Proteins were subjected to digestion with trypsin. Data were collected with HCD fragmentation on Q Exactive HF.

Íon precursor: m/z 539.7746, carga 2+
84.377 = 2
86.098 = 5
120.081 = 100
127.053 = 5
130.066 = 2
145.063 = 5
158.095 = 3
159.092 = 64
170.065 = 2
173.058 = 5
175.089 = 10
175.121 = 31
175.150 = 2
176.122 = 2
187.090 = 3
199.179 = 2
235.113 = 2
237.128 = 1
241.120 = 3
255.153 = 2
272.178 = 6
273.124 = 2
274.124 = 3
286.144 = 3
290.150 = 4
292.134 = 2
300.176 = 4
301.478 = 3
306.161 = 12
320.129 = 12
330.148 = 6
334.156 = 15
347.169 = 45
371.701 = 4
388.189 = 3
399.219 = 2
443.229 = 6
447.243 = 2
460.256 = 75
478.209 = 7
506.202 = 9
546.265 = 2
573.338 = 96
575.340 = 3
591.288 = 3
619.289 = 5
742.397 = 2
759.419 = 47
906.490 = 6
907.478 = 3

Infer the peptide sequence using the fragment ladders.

In neutral form, the 2+ precursor at m/z 539.7746 has a mass of 1077.535 Da.

y ladder, starting at 19.018 for water plus a proton, read from the C-terminus:
y1 175.121: +156.103 = R
y2 290.150: +115.029 = D
y3 347.169: +57.019 = G
y4 460.256: +113.087 = L/I
y5 573.338: +113.082 = L/I
y6 759.419: +186.081 = W
y7 906.490: +147.071 = F
What is left from the last y ion to MH+: 172.05 = perhaps D + G (order unknown)

b series, N-terminal end first, starting from the mass of a proton (1.007):
b2 173.058: +172.051 = perhaps D + G (order unknown)
b3 320.129: +147.071 = F
b4 506.202: +186.073 = W
b5 619.289: +113.087 = L/I

What the steps support is [gap 172.051]FWLLGDR; they leave the rest open. Each L may be isoleucine.

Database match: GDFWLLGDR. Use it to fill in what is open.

172.051: GD, 172.048 by calculation
The peptide's calculated mass is 1077.524 Da.

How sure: 99%
Ions assigned:
ion	m/z
immonium F	120.081
y5	573.338
y4	460.256
immonium W	159.092
y6	759.419
y3	347.169
y1	175.121
int(FW)	334.156
int(FW-CO)	306.161
b3	320.129
b4	506.202
a4	478.209
y3-NH3	330.148
y4-NH3	443.229
y7	906.490
immonium L/I	86.098
b2	173.058
b5	619.289
a2	145.063
y6-NH3++	371.701
y2	290.150
int(LGD)	286.144
y1-NH3	158.095
y2-NH3	273.124
int(FWL)	447.243
a3	292.134
y6-NH3	742.397